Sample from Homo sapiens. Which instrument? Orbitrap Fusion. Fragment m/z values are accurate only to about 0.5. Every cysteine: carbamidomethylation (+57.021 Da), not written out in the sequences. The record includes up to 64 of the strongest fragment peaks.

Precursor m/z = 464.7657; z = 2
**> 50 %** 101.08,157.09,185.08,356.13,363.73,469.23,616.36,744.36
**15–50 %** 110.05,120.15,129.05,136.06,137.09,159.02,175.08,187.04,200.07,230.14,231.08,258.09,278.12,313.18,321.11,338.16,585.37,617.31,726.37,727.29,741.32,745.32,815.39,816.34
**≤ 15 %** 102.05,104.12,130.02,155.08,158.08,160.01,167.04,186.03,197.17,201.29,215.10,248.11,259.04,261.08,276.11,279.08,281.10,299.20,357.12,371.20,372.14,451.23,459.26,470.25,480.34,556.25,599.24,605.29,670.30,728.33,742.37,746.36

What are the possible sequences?
LAQFIGNR(+10.01) (firm)

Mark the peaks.
F immonium (120.15) | a2 (157.09) | b2-H2O or y1-H2O (167.04) | y1 or b2 (185.08) | y2-H2O (281.10) | y2 (299.20) | b3 (313.18) | y3-H2O (338.16) | y3 (356.13) | y3 isotope (357.12) | y4 (469.23) | y4 isotope (470.25) | b5-NH3 (556.25) | y5-NH3 (599.24) | y5 (616.36) | y5 isotope (617.31) | b7-H2O (726.37) | b7-NH3 or y6-NH3 (727.29) | y6 (744.36) | y6 isotope (745.32) | y7 (815.39) | y7 isotope (816.34)